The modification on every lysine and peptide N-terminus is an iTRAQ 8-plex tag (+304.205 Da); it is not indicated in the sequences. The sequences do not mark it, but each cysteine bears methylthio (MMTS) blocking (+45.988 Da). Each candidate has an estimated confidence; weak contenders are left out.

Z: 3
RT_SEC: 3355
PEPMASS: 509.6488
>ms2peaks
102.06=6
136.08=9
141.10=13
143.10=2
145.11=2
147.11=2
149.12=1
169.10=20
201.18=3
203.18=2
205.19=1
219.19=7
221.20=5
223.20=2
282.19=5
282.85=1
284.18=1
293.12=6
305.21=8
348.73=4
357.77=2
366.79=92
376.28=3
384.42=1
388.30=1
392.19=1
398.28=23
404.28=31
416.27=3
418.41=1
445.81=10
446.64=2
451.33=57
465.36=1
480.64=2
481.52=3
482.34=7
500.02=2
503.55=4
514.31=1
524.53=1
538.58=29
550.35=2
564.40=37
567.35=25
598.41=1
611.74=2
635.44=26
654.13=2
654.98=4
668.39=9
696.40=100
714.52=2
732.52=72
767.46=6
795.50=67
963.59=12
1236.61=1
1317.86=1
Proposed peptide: VYEVPALK
Reliability: very high, 99%
Modifications: only the fixed ones
Chemical formula: C58[13C]14H119N15[15N]2O18
Monoisotopic mass: 1525.9329 Da
Explained intensity: 81%
Order not shown by the fragments: none
Identified fragments:
immonium Y 136.08
b3^2 348.73
y4^2 366.79
a1 376.28
b4^2 398.28
b1 404.28
y5^2 416.27
y1 451.33
b6^2 482.34
b7^2 538.58
b2-17 550.35
y2 564.40
b2 567.35
y3 635.44
a3 668.39
b3 696.40
y4 732.52
b4 795.50
b6 963.59

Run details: organism=Vitis vinifera. Sample conditions: strain: 41B embryogenic cell line; material: nuclei of embryogenic suspension cells; medium: half-strength MS medium with glycerol, maltose and naphthoxyacetic acid; extract: NaCl fraction (nucleosolic proteins); itraq mix: wild type (4 channels) and VvMSA-RNAi (4 channels). Digested with trypsin. The spectra were recorded on LTQ Orbitrap Velos. Fragment m/z values are accurate only to about 0.5.